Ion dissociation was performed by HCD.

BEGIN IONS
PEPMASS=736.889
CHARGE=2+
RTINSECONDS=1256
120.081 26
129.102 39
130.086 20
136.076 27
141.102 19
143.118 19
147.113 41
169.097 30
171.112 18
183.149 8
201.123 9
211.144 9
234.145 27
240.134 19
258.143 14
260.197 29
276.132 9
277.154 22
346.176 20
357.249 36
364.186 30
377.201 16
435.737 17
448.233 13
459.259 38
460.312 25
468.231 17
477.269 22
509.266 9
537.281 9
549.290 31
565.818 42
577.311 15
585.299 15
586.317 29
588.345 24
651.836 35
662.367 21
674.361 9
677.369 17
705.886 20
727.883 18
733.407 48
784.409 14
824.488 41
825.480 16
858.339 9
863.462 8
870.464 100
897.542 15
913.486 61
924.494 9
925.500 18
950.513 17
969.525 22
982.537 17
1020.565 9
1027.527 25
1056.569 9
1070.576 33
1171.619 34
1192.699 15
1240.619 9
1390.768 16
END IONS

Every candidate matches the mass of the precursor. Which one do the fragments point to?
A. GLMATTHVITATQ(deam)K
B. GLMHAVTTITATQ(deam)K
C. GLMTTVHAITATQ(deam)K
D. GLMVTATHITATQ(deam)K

Answer C: GLMTTVHAITATQ(deam)K. Matching b and y ions: 10 for A, 10 for B, 15 for C and 11 for D.

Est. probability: 99%
Fragment annotation:
y8: 870.464
y7: 733.407
y1: 147.113
y1-H2O: 129.102
y12²⁺: 651.836
y11: 1171.619
y10: 1070.576
y5: 549.290
y11²⁺: 586.317
y9: 969.525
y6: 662.367
internal LMT: 346.176
y1-NH3: 130.086
a2: 143.118
precursor-H2O²⁺: 727.883
b2: 171.112
y8²⁺: 435.737
y3: 377.201
b6-H2O: 585.299
y11-H2O²⁺: 577.311
y2-H2O: 258.143
y4: 448.233
b9: 924.494